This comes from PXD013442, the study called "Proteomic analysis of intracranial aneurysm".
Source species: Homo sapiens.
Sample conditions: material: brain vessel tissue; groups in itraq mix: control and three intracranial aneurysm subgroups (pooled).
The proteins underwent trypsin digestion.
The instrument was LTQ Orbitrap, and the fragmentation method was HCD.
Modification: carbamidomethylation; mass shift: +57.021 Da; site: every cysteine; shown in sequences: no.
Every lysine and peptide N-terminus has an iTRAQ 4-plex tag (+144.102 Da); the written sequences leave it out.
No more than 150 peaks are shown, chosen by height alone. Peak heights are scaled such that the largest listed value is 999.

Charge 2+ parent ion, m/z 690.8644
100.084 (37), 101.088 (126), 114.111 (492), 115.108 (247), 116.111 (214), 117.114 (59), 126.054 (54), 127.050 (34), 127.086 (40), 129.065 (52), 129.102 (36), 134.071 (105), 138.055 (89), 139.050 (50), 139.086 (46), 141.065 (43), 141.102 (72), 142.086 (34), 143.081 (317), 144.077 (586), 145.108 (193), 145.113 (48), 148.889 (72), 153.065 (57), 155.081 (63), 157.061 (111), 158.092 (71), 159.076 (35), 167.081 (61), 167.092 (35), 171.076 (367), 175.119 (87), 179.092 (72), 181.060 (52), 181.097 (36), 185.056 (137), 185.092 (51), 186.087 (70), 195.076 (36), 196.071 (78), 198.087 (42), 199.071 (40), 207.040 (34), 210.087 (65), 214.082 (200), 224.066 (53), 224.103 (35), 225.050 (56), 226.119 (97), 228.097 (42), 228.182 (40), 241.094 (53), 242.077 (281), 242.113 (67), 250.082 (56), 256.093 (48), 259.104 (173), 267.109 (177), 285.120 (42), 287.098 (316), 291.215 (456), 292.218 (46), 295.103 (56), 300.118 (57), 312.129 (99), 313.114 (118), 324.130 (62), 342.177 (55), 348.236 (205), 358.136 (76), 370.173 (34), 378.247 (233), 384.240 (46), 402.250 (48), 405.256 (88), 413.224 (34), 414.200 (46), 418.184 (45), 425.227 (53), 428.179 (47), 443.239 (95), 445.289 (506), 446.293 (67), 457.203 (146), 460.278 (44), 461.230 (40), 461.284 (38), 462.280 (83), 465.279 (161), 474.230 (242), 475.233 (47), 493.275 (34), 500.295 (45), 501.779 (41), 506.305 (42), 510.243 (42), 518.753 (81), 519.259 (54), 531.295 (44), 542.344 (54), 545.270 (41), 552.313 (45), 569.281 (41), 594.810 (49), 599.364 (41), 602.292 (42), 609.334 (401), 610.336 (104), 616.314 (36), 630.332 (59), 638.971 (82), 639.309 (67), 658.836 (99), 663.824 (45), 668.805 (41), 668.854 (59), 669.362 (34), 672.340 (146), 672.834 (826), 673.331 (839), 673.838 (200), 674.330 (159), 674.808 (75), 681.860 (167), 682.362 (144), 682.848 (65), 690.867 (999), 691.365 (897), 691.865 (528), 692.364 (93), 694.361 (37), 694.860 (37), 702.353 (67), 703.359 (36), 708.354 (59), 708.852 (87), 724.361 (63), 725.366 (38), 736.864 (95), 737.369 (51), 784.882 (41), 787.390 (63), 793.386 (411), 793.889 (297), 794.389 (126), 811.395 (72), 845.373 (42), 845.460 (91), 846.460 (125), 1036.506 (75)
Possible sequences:
1) VTPQSDGSSSK, 99%
Mods: only the fixed ones; Calculated mass: 1379.7136 Da; Cleavages seen: 9 of 10; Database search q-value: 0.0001; Precursor neutral mass: 1379.714 Da
Fragment assignments:
| m/z | ion |
|---|---|
| 114.111 | reporter |
| 115.108 | reporter |
| 116.111 | reporter |
| 117.114 | reporter |
| 145.108 | tag ion |
| 291.215 | y1 |
| 292.218 | y1 isotope |
| 378.247 | y2 |
| 465.279 | y3 |
| 510.243 | y9-NH3++ |
| 518.753 | y9++ |
| 519.259 | y9++ isotope |
| 552.313 | y4 |
| 569.281 | y10++ |
| 609.334 | y5 |
| 610.336 | y5 isotope |
| 681.860 | precursor-H2O++ |
| 682.362 | precursor-H2O++ isotope |
| 690.867 | precursor++ |
| 691.365 | precursor++ isotope |
| 691.865 | precursor++ 2nd isotope |
| 692.364 | precursor++ 3rd isotope |
| 724.361 | y6 |
| 725.366 | y6 isotope |
| 793.386 | y7-H2O |
| 794.389 | y7-H2O isotope |
| 811.395 | y7 |
| 1036.506 | y9 |